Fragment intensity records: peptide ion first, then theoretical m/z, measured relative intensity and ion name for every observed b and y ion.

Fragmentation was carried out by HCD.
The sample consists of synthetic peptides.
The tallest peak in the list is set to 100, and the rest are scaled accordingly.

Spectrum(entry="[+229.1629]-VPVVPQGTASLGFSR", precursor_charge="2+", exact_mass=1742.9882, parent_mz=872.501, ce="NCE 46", mz=np.array([175.119,262.151,329.239,409.219,426.291,448.235,466.241,525.360,579.325,610.325,624.428,666.357,737.394,838.442,895.463,1023.522,1120.575,1219.643,1318.711,1415.764]), intensity=np.array([22,6,100,6,23,1,14,34,10,2,28,10,10,5,16,7,37,6,2,28]), ann=["y1","y2","b1","y3","b2","y9^2","y4","b3","y5","y12^2","b4","y6","y7","y8","y9","y10","y11","y12","y13","y14"])

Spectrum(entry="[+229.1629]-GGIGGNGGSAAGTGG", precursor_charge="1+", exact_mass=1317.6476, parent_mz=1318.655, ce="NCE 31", mz=np.array([287.192,344.213,457.297,514.319,571.340,685.383,742.405,799.426,886.458,957.495,1028.532,1085.554,1186.601,1243.623]), intensity=np.array([19,27,79,27,38,65,30,36,69,91,100,43,34,35]), ann=["b1","b2","b3","b4","b5","b6","b7","b8","b9","b10","b11","b12","b13","b14"])

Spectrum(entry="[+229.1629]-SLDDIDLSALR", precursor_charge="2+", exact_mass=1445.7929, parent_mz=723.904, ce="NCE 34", mz=np.array([175.119,288.203,317.202,359.240,430.286,446.272,545.313,559.356,660.340,674.383,773.424,787.467,888.451,902.494,1001.535,1017.521,1088.567,1130.605,1159.604,1272.688]), intensity=np.array([40,4,17,3,8,6,38,100,57,5,10,39,70,23,8,8,7,7,8,8]), ann=["y1","y2","b1","y3","b2","y4","b3","y5","b4","y6","b5","y7","b6","y8","b7","y9","b8","y10","b9","b10"])

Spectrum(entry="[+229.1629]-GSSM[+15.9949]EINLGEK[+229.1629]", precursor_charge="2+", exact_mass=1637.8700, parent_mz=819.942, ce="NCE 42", mz=np.array([287.192,374.224,376.276,461.256,505.318,516.300,562.340,608.291,633.334,675.424,737.334,789.467,850.418,902.551,964.461,1031.593]), intensity=np.array([48,43,100,51,24,19,72,5,2,36,11,33,2,14,2,5]), ann=["b1","b2","y1","b3","y2","y7^2","y3","b4","y9^2","y4","b5","y5","b6","y6","b7","y7"])

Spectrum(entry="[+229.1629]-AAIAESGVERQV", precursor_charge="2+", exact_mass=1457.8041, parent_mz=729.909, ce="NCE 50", mz=np.array([118.086,246.145,301.207,372.244,402.246,485.328,531.289,556.366,685.408,687.378,772.440,774.410,829.462,903.453,928.530,974.490,1057.573,1158.611]), intensity=np.array([3,4,95,100,16,61,4,41,25,2,14,8,15,1,2,2,1,1]), ann=["y1","y2","b1","b2","y3","b3","y4","b4","b5","y6","b6","y7","b7","y8","b8","y9","b9","y11"])

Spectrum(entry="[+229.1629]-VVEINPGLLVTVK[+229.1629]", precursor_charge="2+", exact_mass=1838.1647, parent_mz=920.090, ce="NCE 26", mz=np.array([329.239,376.276,428.307,557.350,576.392,670.434,784.477,1055.703,1169.745]), intensity=np.array([50,50,25,50,50,50,100,75,50]), ann=["b1","y1","b2","b3","y3","b4","b5","y8","y9"])

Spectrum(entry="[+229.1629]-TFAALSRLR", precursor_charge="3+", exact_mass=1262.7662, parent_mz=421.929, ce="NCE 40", mz=np.array([175.119,222.656,266.172,288.203,322.714,331.218,358.232,393.751,444.304,467.285,478.286,488.793,531.336,545.335,549.323,620.361,644.420,715.457,733.445,786.494,820.477,933.563]), intensity=np.array([64,2,4,20,4,58,6,10,2,20,93,6,12,3,100,47,7,10,5,10,3,5]), ann=["y1","y3^2","y4^2","y2","y5^2","b1","y6^2","y7^2","y3","y8^2","b2","b7^2","y4","b8^2","b3","b4","y5","y6","b5","y7","b6","y8"])

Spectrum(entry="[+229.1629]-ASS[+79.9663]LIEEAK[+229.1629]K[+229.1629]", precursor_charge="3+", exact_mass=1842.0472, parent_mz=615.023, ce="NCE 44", mz=np.array([301.207,367.270,376.276,388.239,402.789,467.310,531.832,588.374,644.916,733.534,933.613,1062.656]), intensity=np.array([54,4,100,45,23,16,12,67,5,5,5,9]), ann=["b1","y2^2","y1","b2","y3^2","y4^2","y5^2","y6^2","y7^2","y2","y4","y5"])

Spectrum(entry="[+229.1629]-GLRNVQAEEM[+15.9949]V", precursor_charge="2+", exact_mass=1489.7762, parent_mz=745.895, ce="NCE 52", mz=np.array([118.086,287.192,385.248,400.276,449.277,484.796,549.317,556.377,670.420,769.488,897.547]), intensity=np.array([20,100,23,80,97,34,34,23,17,23,20]), ann=["y1","b1","b5^2","b2","b6^2","b7^2","b8^2","b3","b4","b5","b6"])

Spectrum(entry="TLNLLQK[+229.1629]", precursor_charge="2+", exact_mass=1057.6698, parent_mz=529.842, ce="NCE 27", mz=np.array([215.139,329.182,376.276,422.776,442.266,504.334,555.350,617.418,730.502,844.545]), intensity=np.array([13,39,42,8,29,100,7,66,14,13]), ann=["b2","b3","y1","y5^2","b4","y2","b5","y3","y4","y5"])

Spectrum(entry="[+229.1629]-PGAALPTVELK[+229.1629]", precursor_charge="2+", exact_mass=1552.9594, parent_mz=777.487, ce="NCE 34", mz=np.array([327.223,376.276,384.244,455.282,458.289,489.360,526.319,618.402,639.403,717.471,736.456,818.518,837.503,915.571,936.572,1028.655,1065.614,1099.692,1170.729,1178.698,1227.751]), intensity=np.array([1,42,14,39,1,35,88,21,100,8,1,4,7,86,8,12,13,10,3,6,3]), ann=["b1","y1","b2","b3","y6^2","y2","b4","y3","b5","y4","b6","y5","b7","y6","b8","y7","b9","y8","y9","b10","y10"])